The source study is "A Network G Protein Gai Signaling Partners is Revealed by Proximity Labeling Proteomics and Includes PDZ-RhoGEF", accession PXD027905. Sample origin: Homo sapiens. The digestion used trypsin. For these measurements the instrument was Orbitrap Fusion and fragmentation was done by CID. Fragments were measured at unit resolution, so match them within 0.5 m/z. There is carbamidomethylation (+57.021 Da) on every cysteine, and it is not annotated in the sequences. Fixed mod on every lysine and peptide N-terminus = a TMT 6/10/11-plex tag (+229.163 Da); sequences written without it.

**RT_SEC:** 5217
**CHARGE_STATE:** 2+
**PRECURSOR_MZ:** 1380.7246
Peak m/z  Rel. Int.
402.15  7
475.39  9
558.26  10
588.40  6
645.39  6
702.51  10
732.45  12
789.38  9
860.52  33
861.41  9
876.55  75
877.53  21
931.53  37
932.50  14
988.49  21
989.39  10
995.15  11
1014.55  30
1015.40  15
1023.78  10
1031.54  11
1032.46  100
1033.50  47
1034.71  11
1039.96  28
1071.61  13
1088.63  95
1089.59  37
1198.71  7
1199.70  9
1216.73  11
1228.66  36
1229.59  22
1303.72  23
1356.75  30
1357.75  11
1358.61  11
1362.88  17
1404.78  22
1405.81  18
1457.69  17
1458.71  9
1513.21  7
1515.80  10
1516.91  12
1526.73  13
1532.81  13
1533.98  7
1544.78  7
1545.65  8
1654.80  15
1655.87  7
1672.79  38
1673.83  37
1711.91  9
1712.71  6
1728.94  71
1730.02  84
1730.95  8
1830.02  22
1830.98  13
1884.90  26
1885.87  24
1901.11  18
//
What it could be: {"EAQSSQATPVQTSQPDSSNIVK": "99%"}
Chemical formula: C110[13C]8H196N30[15N]2O43
Calculated mass: 2759.4343 Da
Error: +0.1 ppm
Explained intensity: 88%
Source protein: 5'-3' exoribonuclease 1 (XRN1, Q8IZH2)
Position in protein: 1622-1643
Protein's organism: Homo sapiens
Neutral mass: 2759.435 Da
Stretches of unproven order: E1-Q3, P9-V10, P15-D16, V21-K22
Marked peaks: 402.15 a2; 475.39 y2; 558.26 b3; 588.40 y3; 645.39 b4; 702.51 y4; 732.45 b5; 789.38 y5; 860.52 b6; 861.41 b6 isotope; 876.55 y6; 877.53 y6 isotope; 931.53 b7; 932.50 b7 isotope; 1014.55 b8-H2O; 1015.40 b8-H2O isotope; 1032.46 b8; 1033.50 b8 isotope; 1071.61 y8-NH3; 1088.63 y8; 1089.59 y8 isotope; 1198.71 y9-H2O; 1199.70 y9-NH3; 1216.73 y9; 1228.66 b10; 1229.59 b10 isotope; 1303.72 y10; 1356.75 b11; 1357.75 b11 isotope; 1404.78 y11; 1405.81 y11 isotope; 1457.69 b12; 1458.71 b12 isotope; 1515.80 y12-NH3; 1526.73 b13-H2O; 1532.81 y12; 1533.98 y12 isotope; 1544.78 b13; 1545.65 b13 isotope; 1654.80 b14-H2O; 1672.79 b14; 1673.83 b14 isotope; 1711.91 y14-NH3; 1728.94 y14; 1730.02 y14 isotope; 1830.02 y15; 1830.98 y15 isotope; 1884.90 b16; 1885.87 b16 isotope; 1901.11 y16